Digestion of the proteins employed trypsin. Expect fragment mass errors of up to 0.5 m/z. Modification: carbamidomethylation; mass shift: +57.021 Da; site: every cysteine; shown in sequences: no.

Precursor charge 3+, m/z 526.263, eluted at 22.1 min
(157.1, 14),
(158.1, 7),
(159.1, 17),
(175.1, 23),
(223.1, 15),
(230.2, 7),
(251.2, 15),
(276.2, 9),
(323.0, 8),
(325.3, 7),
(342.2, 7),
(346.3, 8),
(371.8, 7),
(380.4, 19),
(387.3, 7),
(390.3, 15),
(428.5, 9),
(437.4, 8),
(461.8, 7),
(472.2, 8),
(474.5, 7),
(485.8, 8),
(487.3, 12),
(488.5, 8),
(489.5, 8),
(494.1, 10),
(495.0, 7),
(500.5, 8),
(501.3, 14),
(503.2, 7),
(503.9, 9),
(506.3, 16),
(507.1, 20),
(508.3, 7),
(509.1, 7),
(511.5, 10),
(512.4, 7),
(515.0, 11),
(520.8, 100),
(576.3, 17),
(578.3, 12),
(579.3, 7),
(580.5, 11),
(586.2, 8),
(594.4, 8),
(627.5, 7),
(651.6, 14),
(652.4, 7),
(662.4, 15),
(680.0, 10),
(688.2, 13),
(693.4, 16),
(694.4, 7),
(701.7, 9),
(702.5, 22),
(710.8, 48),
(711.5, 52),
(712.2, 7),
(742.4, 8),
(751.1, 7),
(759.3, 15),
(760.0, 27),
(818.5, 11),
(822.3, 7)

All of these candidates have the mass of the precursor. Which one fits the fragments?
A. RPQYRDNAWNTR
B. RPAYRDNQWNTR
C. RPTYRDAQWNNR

Answer B: RPAYRDNQWNTR. A count of matched b and y ions gives 10 for A, 17 for B and 5 for C.

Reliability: almost certain, 99%
Peaks accounted for:
175.1  y1
276.2  y2
390.3  y3
576.3  y4
818.5  y6
662.4  y10(2+)
710.8  y11(2+)
325.3  b3
323.0  b5(2+)
759.3  b6
380.4  b6(2+)
437.4  b7(2+)
501.3  b8(2+)
594.4  b9(2+)
651.6  b10(2+)
157.1  y1-H2O
159.1  imm(W)